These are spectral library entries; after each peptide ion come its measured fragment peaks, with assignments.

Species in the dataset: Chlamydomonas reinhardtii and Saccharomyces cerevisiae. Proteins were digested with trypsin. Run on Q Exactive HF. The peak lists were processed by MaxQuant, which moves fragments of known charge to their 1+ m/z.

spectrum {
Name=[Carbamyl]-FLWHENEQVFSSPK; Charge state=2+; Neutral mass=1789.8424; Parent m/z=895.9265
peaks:
  129.102 (16) y1-H2O
  134.993 (8)
  136.076 (6)
  147.113 (14) y1
  159.092 (42) Imm-W
  163.087 (10) a1
  175.119 (8)
  178.053 (10)
  191.082 (30) b1
  201.124 (6)
  210.026 (10)
  214.155 (5)
  226.155 (11) y2-H2O
  233.165 (5)
  244.166 (52) y2
  246.156 (18)
  262.085 (27)
  267.109 (8) int. HE
  284.160 (10)
  296.151 (5) int. WH-CO
  324.146 (13) int. WH
  331.197 (19) y3
  375.167 (11)
  418.229 (16) y4
  432.219 (7)
  545.308 (6)
  565.298 (22) y5
  585.332 (6)
  627.304 (12) b4
  664.368 (7) y6
  689.359 (5)
  713.337 (6)
  735.836 (10) y12-NH3^2
  736.373 (27)
  756.342 (9) b5
  792.422 (10) y7
  847.436 (5)
  884.393 (5)
  921.470 (6) y8
  963.502 (6)
  1035.508 (29) y9
  1045.552 (15)
  1062.586 (6)
  1063.564 (6)
  1084.484 (6)
  1109.544 (7)
  1127.500 (13) b8
  1146.533 (7) y10-H2O
  1164.552 (45) y10
  1183.554 (9)
  1209.534 (6) b9-NH3
  1217.634 (28)
  1227.544 (5)
  1283.589 (5)
  1301.611 (100) y11
  1303.638 (5)
  1328.668 (7)
  1344.687 (9)
  1416.736 (18)
  1487.693 (37) y12
  1600.778 (9) y13
  1747.846 (35)
  1773.822 (12)
  1789.825 (9)
}
Estimated confidence: fairly high, 90%